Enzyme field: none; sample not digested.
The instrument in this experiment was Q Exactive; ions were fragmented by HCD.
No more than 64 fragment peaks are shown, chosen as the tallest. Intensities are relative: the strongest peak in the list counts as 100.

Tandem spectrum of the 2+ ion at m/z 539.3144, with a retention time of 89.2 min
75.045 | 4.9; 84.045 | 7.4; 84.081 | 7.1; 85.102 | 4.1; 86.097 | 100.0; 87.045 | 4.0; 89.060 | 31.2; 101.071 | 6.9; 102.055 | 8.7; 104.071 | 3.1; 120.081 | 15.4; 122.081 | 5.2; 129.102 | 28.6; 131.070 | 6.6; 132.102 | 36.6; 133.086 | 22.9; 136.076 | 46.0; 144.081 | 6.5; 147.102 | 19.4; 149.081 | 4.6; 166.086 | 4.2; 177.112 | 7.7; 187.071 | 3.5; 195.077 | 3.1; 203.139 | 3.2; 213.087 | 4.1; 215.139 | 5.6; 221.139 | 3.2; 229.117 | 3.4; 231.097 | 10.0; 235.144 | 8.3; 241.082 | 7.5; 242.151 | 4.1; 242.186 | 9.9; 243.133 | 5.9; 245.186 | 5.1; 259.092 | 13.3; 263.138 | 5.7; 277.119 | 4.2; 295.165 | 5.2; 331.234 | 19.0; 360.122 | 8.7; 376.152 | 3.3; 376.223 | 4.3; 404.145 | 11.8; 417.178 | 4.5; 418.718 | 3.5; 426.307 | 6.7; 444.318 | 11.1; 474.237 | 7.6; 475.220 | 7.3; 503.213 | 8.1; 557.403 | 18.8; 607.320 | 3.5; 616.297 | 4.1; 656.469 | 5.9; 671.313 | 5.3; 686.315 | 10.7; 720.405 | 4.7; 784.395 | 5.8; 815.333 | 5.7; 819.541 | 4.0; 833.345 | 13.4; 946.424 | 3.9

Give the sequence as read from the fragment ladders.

The neutral mass of the precursor (m/z 539.3144, 2+) is 1076.614 Da.

y fragments, read from the C-terminus, starting with one water and one proton (19.018):
y1 132.102: +113.084 = L/I
y2 203.139: +71.037 = A
y3 331.234: +128.095 = K
y4 444.318: +113.084 = L/I
y5 557.403: +113.085 = L/I
y6 656.469: +99.066 = V
y7 819.541: +163.072 = Y
Mass difference, last y ion to MH+: 258.08 = possibly E + E

So far the sequence reads <gap 258.08>YVLLKAL, with masses in place of the unread parts. Read L as L or I.

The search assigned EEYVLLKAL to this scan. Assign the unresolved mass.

258.08: EE, 258.085 by calculation
The whole peptide comes to 1076.612 Da, against 1076.614 measured.

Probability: 99%
Peak assignments:
- 132.102: y1 +L
- 203.139: y2 +A
- 331.234: y3 +K
- 444.318: y4 +L
- 557.403: y5 +L
- 656.469: y6 +V
- 819.541: y7 +Y
- 259.092: b2 +EE
- 426.307: y4-H2O
- 241.082: b2-H2O
- 404.145: b3-H2O
- 503.213: b4-H2O
- 616.297: b5-H2O
- 102.055: a1
- 231.097: a2
- 235.144: int(YV-CO)
- 242.186: int(LK)
- 263.138: int(YV)
- 376.223: int(YVL)
- 84.045: imm(E-H2O)
- 84.081: imm(K-NH3)
- 86.097: imm(L/I)
- 136.076: imm(Y)